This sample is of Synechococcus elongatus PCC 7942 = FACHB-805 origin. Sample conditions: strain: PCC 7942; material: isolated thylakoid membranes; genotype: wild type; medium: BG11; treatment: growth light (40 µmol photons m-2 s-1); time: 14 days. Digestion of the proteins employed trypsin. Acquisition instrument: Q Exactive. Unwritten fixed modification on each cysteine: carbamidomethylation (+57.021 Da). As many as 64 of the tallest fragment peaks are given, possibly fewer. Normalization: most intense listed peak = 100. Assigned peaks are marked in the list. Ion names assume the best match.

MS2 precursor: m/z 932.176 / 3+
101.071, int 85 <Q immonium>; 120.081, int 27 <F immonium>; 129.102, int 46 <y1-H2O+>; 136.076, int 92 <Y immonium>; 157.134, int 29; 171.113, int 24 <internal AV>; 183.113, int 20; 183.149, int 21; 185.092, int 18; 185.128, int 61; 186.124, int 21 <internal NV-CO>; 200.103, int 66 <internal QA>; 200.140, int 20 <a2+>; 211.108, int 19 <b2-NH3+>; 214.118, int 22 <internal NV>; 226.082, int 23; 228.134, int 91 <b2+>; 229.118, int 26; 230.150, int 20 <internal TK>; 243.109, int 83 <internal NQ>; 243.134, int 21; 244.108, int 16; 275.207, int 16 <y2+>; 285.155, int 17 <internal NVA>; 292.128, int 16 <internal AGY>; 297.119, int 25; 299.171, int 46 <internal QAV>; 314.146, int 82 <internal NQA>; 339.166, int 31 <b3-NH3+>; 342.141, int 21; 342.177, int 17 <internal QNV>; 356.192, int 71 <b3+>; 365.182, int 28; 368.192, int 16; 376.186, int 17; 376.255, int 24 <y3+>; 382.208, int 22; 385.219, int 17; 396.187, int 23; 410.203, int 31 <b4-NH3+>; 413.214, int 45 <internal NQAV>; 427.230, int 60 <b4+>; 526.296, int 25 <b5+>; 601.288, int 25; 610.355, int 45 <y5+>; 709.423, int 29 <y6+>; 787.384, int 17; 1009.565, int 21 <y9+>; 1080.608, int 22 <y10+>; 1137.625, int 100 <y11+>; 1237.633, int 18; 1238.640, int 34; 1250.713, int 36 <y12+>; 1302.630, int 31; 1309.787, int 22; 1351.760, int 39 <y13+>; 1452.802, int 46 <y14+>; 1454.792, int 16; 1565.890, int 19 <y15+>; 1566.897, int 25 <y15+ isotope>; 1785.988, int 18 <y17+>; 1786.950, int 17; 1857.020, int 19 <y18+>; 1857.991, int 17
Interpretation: LNQAVAQNVAGYLTTLGANSVVSFTKK
ID confidence: confident, 99%
Competing matches: -
Molecular formula: C124H204N34O39
Monoisotopic mass: 2793.5025 Da
Intensity explained: 72%
Backbone bonds with an ion: 17 of 26
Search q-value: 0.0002
Neutral mass: 2793.506 Da